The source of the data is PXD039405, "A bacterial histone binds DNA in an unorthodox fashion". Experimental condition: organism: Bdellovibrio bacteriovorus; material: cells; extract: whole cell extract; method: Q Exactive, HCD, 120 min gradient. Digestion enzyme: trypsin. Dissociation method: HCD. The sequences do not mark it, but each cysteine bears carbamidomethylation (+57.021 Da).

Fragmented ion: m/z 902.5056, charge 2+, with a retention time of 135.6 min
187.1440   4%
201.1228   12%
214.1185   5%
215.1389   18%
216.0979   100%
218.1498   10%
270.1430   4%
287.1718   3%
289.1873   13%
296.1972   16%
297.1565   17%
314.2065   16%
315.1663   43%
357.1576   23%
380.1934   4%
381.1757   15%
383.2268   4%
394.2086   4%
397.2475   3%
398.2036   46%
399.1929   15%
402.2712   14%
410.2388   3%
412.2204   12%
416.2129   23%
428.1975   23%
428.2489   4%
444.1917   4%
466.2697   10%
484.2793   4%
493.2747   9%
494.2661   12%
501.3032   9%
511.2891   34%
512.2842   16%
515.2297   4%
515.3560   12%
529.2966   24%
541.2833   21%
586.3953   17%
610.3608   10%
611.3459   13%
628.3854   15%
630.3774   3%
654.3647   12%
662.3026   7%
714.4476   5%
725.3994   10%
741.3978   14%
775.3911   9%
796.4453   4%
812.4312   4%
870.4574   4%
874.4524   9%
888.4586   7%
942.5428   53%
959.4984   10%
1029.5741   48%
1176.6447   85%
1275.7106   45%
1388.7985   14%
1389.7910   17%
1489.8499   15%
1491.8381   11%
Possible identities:
1. TNVTLVFSPMQALLAAK: almost certain
Chemical formula: C82H138N20O23S | Mass error: +0.1 ppm | Intensity explained: 79% | Cleavages seen: 13 of 16 | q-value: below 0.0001 | Source protein: Probable transaldolase (tal, Q6MRM6) | Residues: 104-120 | Species: Bdellovibrio bacteriovorus | Observed mass: 1802.997 Da | Residues the ladder does not order: T1-N2, P9-M10, A16-K17
Matched peaks:
* 218.1498 = y2
* 289.1873 = y3
* 402.2712 = y4
* 515.3560 = y5
* 586.3953 = y6
* 714.4476 = y7
* 942.5428 = y9
* 1029.5741 = y10
* 1176.6447 = y11
* 1275.7106 = y12
* 1388.7985 = y13
* 1489.8499 = y14
* 216.0979 = b2
* 315.1663 = b3
* 416.2129 = b4
* 529.2966 = b5
* 201.1228 = y2-NH3
* 297.1565 = b3-H2O
* 398.2036 = b4-H2O
* 511.2891 = b5-H2O
* 610.3608 = b6-H2O
* 611.3459 = b6-NH3
* 287.1718 = a3
* 501.3032 = a5
* 187.1440 = internal TL-CO
* 214.1185 = internal NV
* 215.1389 = internal TL
* 296.1972 = internal VTL-H2O
* 314.2065 = internal VTL
* 357.1576 = internal PMQ
* 428.1975 = internal PMQA
* 428.2489 = internal NVTL
* 444.1917 = internal SPMQ
* 541.2833 = internal PMQAL
* 654.3647 = internal PMQALL
* 1389.7910 = y13 13C